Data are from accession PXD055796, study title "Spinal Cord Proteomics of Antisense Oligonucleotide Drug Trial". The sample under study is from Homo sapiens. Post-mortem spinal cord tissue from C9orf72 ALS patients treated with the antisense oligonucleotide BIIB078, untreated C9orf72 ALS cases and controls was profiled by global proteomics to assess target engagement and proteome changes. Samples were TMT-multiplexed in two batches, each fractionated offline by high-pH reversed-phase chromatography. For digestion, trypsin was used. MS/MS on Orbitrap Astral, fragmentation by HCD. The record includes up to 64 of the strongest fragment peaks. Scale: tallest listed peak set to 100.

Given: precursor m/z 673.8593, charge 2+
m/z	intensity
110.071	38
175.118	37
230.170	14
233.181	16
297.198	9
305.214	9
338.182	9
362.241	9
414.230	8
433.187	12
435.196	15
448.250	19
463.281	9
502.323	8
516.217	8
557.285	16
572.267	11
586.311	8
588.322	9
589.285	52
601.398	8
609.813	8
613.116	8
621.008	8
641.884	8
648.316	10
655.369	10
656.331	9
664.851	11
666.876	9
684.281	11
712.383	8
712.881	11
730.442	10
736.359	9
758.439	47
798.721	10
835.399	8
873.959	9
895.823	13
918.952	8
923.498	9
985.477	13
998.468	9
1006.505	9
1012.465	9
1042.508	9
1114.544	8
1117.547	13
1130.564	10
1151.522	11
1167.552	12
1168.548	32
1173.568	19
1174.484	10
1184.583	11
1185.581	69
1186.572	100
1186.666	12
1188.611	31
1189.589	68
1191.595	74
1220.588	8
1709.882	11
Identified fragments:
175.118  y1 +R
338.182  y2 +Y
589.285  y4 +HN
985.477  y8
362.241  b1 +(+304.21)-G
758.439  b5
448.250  b6(2+) +H
435.196  y3-17
572.267  y4-17
730.442  a5
664.851  precursor-18(2+)
110.071  immonium H
305.214  intact tag
Peptide matches: {"(+304.21)-GGPLEHNYR": "high, 99%"}
Modifications: a TMTpro tag on the N-terminus | Molecular formula: C53[13C]7H92N16[15N]2O17 | Theoretical neutral mass: 1345.7063 Da | Share of listed intensity explained: 25% | Bonds covered: 5 of 8 | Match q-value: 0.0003 | Organism: Homo sapiens | Observed mass: 1345.704 Da | Order not shown by the fragments: G2-E5